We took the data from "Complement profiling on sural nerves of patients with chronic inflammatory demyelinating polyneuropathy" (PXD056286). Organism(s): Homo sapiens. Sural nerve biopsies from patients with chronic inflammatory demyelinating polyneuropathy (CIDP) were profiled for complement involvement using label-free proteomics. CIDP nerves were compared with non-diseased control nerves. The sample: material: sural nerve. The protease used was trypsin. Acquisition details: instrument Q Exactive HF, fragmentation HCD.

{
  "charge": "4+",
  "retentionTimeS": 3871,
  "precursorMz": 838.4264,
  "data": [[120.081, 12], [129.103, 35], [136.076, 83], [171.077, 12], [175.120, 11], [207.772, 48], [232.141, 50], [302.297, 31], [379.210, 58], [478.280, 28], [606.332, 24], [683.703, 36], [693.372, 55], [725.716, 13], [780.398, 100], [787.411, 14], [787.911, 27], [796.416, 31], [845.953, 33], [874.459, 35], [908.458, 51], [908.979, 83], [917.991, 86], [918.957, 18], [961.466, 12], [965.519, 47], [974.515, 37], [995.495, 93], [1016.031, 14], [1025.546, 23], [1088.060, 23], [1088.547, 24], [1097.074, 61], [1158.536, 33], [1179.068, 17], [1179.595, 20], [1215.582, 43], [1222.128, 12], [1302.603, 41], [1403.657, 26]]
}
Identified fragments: y1 +R = 175.120, y2 +G = 232.141, y3 +F = 379.210, y4 +V = 478.280, y5 +Q = 606.332, y6 +S = 693.372, y7 +S = 780.398, y8 +Q = 908.458, y9 +S = 995.495, y10 +Y = 1158.536, y11 +G = 1215.582, y12 +S = 1302.603, y13 +T = 1403.657, b14++ = 796.416, b15++ +V = 845.953, b16++ +G = 874.459, b17++ +S = 917.991, b18++ +I = 974.515, b19+++ +T = 683.703, b21++ +SG = 1097.074, b23++ +YS = 1222.128, b14-H2O++ = 787.411, b14-NH3++ = 787.911, b17-H2O++ = 908.979, b18-H2O++ = 965.519, b19-H2O++ = 1016.031, b21-H2O++ = 1088.060, b21-NH3++ = 1088.547, immonium F = 120.081, immonium Y = 136.076
Candidate sequences:
- KLLEGEETRLSFTSVGSITSGYSQSSQVFGR, confident, 99%
Calculated mass: 3349.6790 Da; Error: -0.8 ppm; Explained intensity: 85%; Bonds covered: 17 of 30; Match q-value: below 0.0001; Protein: Neurofilament light polypeptide (NEFL, P07196); Location: 391-421; Organism: Homo sapiens; Precursor neutral mass: 3349.676 Da